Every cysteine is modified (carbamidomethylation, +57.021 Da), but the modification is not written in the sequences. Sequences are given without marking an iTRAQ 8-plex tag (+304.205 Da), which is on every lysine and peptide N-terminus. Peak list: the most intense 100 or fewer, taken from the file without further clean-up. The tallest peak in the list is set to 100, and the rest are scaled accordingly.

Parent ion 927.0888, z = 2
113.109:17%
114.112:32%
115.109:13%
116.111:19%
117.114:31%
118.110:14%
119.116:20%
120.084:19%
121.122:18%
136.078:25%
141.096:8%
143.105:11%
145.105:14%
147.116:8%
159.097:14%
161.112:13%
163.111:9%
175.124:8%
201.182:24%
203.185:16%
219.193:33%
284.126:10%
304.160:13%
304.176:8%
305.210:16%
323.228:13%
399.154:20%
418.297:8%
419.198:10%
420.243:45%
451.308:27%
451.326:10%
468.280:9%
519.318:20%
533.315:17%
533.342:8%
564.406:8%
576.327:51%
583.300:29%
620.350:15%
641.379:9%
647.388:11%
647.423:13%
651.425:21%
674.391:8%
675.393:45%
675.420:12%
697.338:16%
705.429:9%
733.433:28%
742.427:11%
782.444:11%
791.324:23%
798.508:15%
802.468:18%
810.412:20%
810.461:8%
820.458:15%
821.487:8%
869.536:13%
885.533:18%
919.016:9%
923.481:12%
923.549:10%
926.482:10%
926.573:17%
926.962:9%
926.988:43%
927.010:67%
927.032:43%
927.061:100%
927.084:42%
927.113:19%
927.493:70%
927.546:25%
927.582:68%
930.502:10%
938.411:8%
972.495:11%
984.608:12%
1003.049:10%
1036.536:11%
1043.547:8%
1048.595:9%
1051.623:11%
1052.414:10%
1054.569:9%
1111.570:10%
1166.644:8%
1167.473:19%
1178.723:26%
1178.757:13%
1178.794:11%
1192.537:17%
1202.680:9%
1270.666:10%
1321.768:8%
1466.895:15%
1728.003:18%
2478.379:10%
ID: DVGVPLVAFSLK
Match probability: 99%
Mods: only the fixed ones
Elemental formula: C73[13C]14H145N19[15N]2O22
Calculated monoisotopic mass: 1852.1283 Da
Bonds covered: 10 of 11
Ion assignments: 451.326 -> y1 | 564.406 -> y2 | 651.425 -> y3 | 798.508 -> y4 | 869.536 -> y5 | 1178.757 -> y8 | 420.243 -> b1 | 519.318 -> b2 | 576.327 -> b3 | 675.393 -> b4 | 885.533 -> b6 | 984.608 -> b7 | 113.109 -> tag reporter | 114.112 -> tag reporter | 115.109 -> tag reporter | 116.111 -> tag reporter | 117.114 -> tag reporter | 118.110 -> tag reporter | 119.116 -> tag reporter | 121.122 -> tag reporter

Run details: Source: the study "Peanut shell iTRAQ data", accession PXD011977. The sample analysed here came from Arachis hypogaea. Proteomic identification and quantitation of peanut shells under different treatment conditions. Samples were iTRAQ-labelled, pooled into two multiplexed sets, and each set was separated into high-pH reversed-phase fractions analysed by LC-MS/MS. Sample details: run type: fraction series; material: shell; extract: high-pH reversed-phase peptide fraction; itraq channels: mixed treatment conditions. The digesting enzyme was trypsin. Data acquired on TripleTOF 5600.